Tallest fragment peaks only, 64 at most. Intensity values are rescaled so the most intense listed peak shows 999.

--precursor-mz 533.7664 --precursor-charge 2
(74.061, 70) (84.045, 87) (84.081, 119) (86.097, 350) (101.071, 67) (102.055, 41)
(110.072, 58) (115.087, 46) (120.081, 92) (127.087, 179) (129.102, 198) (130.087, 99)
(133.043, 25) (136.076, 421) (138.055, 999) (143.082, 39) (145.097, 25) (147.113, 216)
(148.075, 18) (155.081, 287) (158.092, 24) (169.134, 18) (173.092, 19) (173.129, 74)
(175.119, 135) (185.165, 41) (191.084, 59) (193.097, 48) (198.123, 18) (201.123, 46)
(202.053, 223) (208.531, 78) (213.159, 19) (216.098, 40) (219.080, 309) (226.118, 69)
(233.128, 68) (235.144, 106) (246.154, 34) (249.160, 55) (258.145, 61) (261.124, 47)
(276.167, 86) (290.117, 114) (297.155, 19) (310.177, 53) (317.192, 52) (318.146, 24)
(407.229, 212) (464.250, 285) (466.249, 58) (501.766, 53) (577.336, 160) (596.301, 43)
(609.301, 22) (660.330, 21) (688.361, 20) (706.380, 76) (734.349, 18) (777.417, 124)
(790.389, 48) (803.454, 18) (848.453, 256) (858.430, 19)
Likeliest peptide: AM[+15.9949]AAELGPYK (confidence 99%)
Explained intensity: 57%; Bonds covered: 8 of 9; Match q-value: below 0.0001; Precursor neutral mass: 1065.518 Da
Peak annotations: 147.113 -> y(1), 310.177 -> y(2), 407.229 -> y(3), 464.250 -> y(4), 577.336 -> y(5), 706.380 -> y(6), 777.417 -> y(7), 848.453 -> y(8), 219.080 -> b(2), 290.117 -> b(3), 129.102 -> y(1)-H2O, 130.087 -> y(1)-NH3, 688.361 -> y(6)-H2O, 155.081 -> b(2)-CH4SO, 226.118 -> b(3)-CH4SO, 297.155 -> b(4)-CH4SO, 596.301 -> b(7)-CH4SO, 191.084 -> a(2), 501.766 -> precursor-CH4SO²⁺, 115.087 -> internal AA-CO, 143.082 -> internal AA, 233.128 -> internal PY-CO, 261.124 -> internal PY, 318.146 -> internal GPY, 84.045 -> immonium E-H2O, 84.081 -> immonium K-NH3, 86.097 -> immonium L/I, 102.055 -> immonium E, 136.076 -> immonium Y

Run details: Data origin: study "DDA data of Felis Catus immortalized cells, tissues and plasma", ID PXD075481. The origin of the sample is Felis catus. Sample details: material: brain tissue; health: healthy. The sample was digested using trypsin. The measurements used Q Exactive HF as the mass spectrometer and HCD for fragmentation.